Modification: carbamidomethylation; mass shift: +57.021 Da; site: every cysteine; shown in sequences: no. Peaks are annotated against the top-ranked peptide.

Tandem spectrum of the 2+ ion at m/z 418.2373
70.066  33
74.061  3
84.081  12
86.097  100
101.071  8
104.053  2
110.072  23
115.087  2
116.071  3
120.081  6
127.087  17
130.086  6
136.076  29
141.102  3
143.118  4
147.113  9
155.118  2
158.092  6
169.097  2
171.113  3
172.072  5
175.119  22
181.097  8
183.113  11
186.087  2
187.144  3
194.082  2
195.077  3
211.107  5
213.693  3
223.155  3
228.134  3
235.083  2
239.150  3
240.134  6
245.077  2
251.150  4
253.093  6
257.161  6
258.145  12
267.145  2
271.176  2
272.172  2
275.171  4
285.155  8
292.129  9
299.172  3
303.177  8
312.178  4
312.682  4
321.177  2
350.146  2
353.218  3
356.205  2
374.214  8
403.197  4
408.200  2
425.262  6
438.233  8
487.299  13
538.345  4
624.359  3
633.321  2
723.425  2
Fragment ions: 84.081 is imm(K-NH3) | 86.097 is imm(L/I) | 101.071 is imm(Q) | 130.086 is y1-NH3 | 136.076 is imm(Y) | 147.113 is y1 | 211.107 is b2-NH3 | 228.134 is b2 | 257.161 is a3 | 258.145 is y2-NH3 | 267.145 is b3-H2O | 275.171 is y2 | 285.155 is b3 | 438.233 is y3
Best match: LNGIYQK - good
Modified residues: none; Calculated mass: 834.4600 Da; Precursor error: +0.1 ppm; Cleavages seen: 5 of 6; Neutral mass: 834.460 Da

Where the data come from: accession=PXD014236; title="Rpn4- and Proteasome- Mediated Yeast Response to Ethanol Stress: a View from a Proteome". Sample origin: Saccharomyces cerevisiae. Cells lysed by sonication in ProteaseMAX, reduced, alkylated, trypsin digested, desalted on Oasis HLB. Nano LC C18 (120 min gradient) on Q Exactive HF, DDA top 15. Experimental condition: medium: YPD. Proteolysis: trypsin. Source instrument: Q Exactive HF.